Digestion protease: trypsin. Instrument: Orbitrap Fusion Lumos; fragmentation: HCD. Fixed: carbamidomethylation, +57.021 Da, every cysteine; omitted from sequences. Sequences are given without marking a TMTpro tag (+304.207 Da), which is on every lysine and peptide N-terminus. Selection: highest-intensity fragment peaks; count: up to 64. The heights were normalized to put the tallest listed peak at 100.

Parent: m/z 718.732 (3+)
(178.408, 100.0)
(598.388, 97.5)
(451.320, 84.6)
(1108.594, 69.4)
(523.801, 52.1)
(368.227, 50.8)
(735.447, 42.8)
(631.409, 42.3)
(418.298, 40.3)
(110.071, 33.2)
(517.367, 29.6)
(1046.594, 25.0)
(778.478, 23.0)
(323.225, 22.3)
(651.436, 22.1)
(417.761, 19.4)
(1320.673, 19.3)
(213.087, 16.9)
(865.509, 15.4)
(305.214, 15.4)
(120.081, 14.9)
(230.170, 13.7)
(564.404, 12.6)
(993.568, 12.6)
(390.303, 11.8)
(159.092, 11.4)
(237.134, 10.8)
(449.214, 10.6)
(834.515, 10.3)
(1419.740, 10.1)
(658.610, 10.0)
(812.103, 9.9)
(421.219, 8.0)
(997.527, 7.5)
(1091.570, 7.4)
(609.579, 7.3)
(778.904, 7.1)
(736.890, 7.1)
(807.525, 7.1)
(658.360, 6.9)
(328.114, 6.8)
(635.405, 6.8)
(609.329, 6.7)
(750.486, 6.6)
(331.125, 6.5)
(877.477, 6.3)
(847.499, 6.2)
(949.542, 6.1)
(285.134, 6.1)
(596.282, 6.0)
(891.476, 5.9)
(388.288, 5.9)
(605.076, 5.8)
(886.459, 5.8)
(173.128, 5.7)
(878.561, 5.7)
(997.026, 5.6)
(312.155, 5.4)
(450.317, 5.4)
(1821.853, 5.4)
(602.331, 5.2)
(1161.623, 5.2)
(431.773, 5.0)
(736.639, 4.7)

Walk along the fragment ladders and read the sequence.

The neutral mass calculated from the precursor m/z 718.732 and charge 3+ is 2153.174 Da.

The y ladder begins at 19.018 (water plus a proton) and is read from the C-terminus:
y1 451.320: +432.302 = K(+304.21)
y2 598.388: +147.068 = F
y3 735.447: +137.059 = H
y4 834.515: +99.068 = V
y5 949.542: +115.027 = D
y6 1046.594: +97.052 = P
y7 1161.623: +115.029 = D
From the end of the y ladder to the whole peptide (MH+): 992.56 = a gap of unknown composition

Starting from a proton (1.007), the b series reads from the N-terminus:
b1 418.298: +417.291 = L/I with the terminal +304.21
b2 517.367: +99.069 = V
b3 631.409: +114.042 = N
b4 778.478: +147.069 = F
b5 865.509: +87.031 = S
b6 993.568: +128.059 = Q
b7 1108.594: +115.026 = D
b9 1320.673: +212.079 = maybe D + P; order not shown
b10 1419.740: +99.067 = V
(MH+ - H2O) less the final b ion: 716.43 = a gap of unknown composition

Spectrum assigned to IVNFSQDPDVHFK (calc. 2153.177 Da). The mass differences alone cannot distinguish L from I.

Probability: 99%
Peak assignments: 110.071 (H immonium), 120.081 (F immonium), 213.087 (DP internal), 237.134 (VH internal), 285.134 (HF internal), 305.214 (intact tag), 312.155 (PDV internal), 328.114 (DPD internal), 331.125 (SQD internal), 368.227 (y3^2), 390.303 (a1), 417.761 (y4^2), 418.298 (b1), 449.214 (PDVH internal), 451.320 (y1), 517.367 (b2), 523.801 (y6^2), 596.282 (PDVHF internal), 598.388 (y2), 631.409 (b3), 735.447 (y3), 750.486 (a4), 778.478 (b4), 778.904 (b11^2), 834.515 (y4), 847.499 (b5-H2O), 865.509 (b5), 949.542 (y5), 993.568 (b6), 1046.594 (y6), 1091.570 (b7-NH3), 1108.594 (b7), 1161.623 (y7), 1320.673 (b9), 1419.740 (b10)